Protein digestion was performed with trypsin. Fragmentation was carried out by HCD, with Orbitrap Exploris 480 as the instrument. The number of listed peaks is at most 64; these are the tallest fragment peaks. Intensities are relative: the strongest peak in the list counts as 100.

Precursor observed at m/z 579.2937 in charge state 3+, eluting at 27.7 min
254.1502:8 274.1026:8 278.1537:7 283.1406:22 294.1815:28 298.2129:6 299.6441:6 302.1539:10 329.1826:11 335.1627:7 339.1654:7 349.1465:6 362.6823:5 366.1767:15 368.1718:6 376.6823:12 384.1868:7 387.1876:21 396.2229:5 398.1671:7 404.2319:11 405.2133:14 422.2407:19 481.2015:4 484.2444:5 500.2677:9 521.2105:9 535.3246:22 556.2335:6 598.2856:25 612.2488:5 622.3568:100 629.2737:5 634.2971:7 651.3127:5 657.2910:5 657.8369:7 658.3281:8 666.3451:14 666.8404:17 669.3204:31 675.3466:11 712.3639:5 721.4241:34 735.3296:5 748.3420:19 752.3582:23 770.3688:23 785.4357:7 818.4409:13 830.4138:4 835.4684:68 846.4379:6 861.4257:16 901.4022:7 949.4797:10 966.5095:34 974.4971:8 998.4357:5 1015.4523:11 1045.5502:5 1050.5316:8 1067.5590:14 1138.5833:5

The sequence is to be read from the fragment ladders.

The neutral mass calculated from the precursor m/z 579.2937 and charge 3+ is 1734.859 Da.

Beginning at water plus a proton (19.018), read the y ions from the C-terminus:
y2 294.1815: +275.1637 = a gap (could be F + K, in either order)
y3 422.2407: +128.0592 = Q
y4 535.3246: +113.0839 = L/I
y5 622.3568: +87.0322 = S
y6 721.4241: +99.0673 = V
y7 835.4684: +114.0443 = N
y8 966.5095: +131.0411 = M
y9 1067.5590: +101.0495 = T
y10 1138.5833: +71.0243 = A
From the last y ion to the intact peptide (MH+): 597.28 = a gap, not read here

In the b series, reading runs from the N-terminus and begins at a proton (1.007):
b(n) 387.1876: +386.1803 = a gap, not read here
b(n) 484.2444: +97.0568 = P
b(n) 598.2856: +114.0412 = N
b(n) 669.3204: +71.0348 = A
b(n) 770.3688: +101.0484 = T
b(n) 901.4022: +131.0334 = M
b(n) 1015.4523: +114.0501 = N

Reading, N- to C-terminus: <386.1803>PNATMNVSLQ<275.1637> (unresolved stretches are given as masses). L is written for L/I.

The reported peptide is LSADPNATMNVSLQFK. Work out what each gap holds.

LSAD accounts for the 386.1803 gap (calc. 386.180).
FK accounts for the 275.1637 gap (calc. 275.163).
Whole peptide: calculated 1734.861 Da, measured 1734.859.

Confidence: firm
Peak labels: y5 (622.3568), y7 (835.4684), y8 (966.5095), y6 (721.4241), b7 (669.3204), y2 (294.1815), b6 (598.2856), b8-H2O (752.3582), b8 (770.3688), y4 (535.3246), int PNA (283.1406), b4 (387.1876), y3 (422.2407), y12-NH3(2+) (666.8404), y12-H2O(2+) (666.3451), y3-NH3 (405.2133), y9 (1067.5590), y7-NH3 (818.4409), b10 (1015.4523), int SLQ (329.1826), y3-H2O (404.2319), y12(2+) (675.3466), y8-NH3 (949.4797), int SAD (274.1026), y9-NH3 (1050.5316), b3-H2O (254.1502), b9 (901.4022), int ADPN (398.1671), int PNAT (384.1868), y10 (1138.5833), b7-H2O (651.3127), int PNATMN (629.2737), b5 (484.2444)